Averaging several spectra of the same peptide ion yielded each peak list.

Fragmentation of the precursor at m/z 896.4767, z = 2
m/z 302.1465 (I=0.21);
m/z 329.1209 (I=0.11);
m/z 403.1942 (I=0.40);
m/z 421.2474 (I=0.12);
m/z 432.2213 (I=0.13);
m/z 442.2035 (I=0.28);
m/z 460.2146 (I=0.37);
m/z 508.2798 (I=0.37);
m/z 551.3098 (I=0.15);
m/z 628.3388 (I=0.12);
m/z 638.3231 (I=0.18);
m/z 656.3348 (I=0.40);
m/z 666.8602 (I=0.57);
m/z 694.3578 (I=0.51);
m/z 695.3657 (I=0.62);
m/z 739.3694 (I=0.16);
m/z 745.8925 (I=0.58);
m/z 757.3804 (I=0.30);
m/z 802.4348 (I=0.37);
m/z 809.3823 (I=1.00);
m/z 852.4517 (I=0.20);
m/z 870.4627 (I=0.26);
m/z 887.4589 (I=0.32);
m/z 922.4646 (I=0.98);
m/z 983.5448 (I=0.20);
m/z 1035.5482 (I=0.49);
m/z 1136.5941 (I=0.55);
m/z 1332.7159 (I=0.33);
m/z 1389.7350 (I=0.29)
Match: GMLTGPVTILN[Deamidated]WSFVR
Confidence in the match: 99%
Competing matches: n/a
Modifications: deamidation on N11 | Formula: C83H130N20O22S | Bond coverage: 11 of 15 | Order not fixed by the main ion series: G1-M2, P6-V7, F14-R16
Fragment annotation:
m/z 421.25: y3 +FVR
m/z 508.28: y4 +S
m/z 694.36: y5 +W
m/z 809.38: y6 +N[Deamidated]
m/z 922.46: y7 +L
m/z 1035.55: y8 +I
m/z 1136.59: y9 +T
m/z 1332.72: y11 +PV
m/z 666.86: y11^2
m/z 1389.74: y12 +G
m/z 695.37: y12^2
m/z 745.89: y13^2 +T
m/z 802.43: y14^2 +L
m/z 302.15: b3 +GML
m/z 403.19: b4 +T
m/z 460.21: b5 +G
m/z 656.33: b7 +PV
m/z 757.38: b8 +T
m/z 870.46: b9 +I
m/z 983.54: b10 +L
m/z 442.20: b5-H2O
m/z 638.32: b7-H2O
m/z 739.37: b8-H2O
m/z 852.45: b9-H2O
m/z 432.22: a5
m/z 628.34: a7
m/z 887.46: precursor-H2O^2

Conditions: The sample under study is from Zea mays. Fragmented by CID.